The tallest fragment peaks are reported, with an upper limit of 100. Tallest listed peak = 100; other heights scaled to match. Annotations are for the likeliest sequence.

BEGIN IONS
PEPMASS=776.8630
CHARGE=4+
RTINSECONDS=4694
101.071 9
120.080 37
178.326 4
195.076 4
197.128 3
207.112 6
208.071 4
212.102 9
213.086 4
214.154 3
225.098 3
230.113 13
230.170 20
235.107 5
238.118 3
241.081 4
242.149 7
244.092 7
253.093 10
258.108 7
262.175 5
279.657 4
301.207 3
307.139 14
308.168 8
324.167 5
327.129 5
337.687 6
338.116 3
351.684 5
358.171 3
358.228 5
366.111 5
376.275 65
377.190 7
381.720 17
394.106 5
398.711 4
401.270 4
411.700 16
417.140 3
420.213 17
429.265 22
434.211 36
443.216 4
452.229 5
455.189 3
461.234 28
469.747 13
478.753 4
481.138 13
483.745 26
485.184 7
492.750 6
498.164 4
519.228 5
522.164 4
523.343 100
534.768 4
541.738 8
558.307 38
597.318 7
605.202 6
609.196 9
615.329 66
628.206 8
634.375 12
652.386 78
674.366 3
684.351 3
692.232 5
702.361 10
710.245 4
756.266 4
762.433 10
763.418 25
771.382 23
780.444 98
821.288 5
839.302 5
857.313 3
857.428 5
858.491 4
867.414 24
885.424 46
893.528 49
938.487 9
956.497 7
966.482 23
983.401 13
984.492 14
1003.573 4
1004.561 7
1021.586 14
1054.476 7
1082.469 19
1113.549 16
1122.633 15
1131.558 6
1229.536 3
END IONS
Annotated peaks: 652.386: y3 +FK[TMT6plex]E, 301.207: b1 +[TMT6plex]-A, 358.228: b2 +G, 429.265: b3 +A, 558.307: b4 +E, 615.329: b5 +G, 702.361: b6 +S, 983.401: b8 +S[Phospho]N, 1082.469: b9 +V, 1229.536: b10 +F, 634.375: y3-H2O, 763.418: y4-H2O, 1004.561: y6-H2O, 597.318: b5-H2O, 684.351: b6-H2O, 771.382: b7-H3PO4, 885.424: b8-H3PO4, 984.492: b9-H3PO4, 1131.558: b10-H3PO4, 401.270: a3, 674.366: a6, 1054.476: a9, 258.108: int. GAE, 358.171: int. QTQ, 762.433: int. QEFK[TMT6plex], 101.071: imm Q, 120.080: imm F, 230.170: intact tag
Possible sequences:
1. [TMT6plex]-AGAEGSS[Phospho]NVFSM[Oxidation]FDQTQIQEFK[TMT6plex]E, 0.65
2. [TMT6plex]-AGAEGSS[Phospho]NVFSM[Oxidation]FDQTQIEQFK[TMT6plex]E, 0.30
Two adjacent residues could be the other way round.
Neutral mass: 3103.423 Da

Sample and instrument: Source species: Mus musculus. Proteins were subjected to digestion with trypsin. The spectra were recorded on Orbitrap Fusion Lumos.